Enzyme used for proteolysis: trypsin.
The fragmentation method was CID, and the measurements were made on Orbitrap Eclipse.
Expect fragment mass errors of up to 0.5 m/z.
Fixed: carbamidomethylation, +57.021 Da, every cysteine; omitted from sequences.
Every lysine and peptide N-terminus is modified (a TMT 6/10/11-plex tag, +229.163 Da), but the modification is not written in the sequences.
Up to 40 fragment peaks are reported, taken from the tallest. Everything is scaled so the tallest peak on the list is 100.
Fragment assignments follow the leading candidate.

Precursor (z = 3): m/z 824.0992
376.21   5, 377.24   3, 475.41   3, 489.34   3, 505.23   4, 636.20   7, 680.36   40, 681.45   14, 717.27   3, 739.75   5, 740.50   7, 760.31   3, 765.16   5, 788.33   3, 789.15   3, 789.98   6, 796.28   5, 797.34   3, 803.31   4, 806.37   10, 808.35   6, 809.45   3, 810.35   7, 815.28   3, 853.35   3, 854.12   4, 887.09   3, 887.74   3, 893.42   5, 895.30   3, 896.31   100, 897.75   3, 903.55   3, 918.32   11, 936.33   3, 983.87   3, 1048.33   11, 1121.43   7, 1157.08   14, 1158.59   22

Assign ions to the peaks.
376.21: y1, 505.23: y2, 893.42: y5, 1121.43: y7, 896.31: y13++, 680.36: b4, 739.75: b11++, 853.35: b13++, 918.32: b14++, 1048.33: b16++, 681.45: b4 isotope

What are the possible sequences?
FTSDLRESIAEVQEMEK
Confidence in the match: 0.99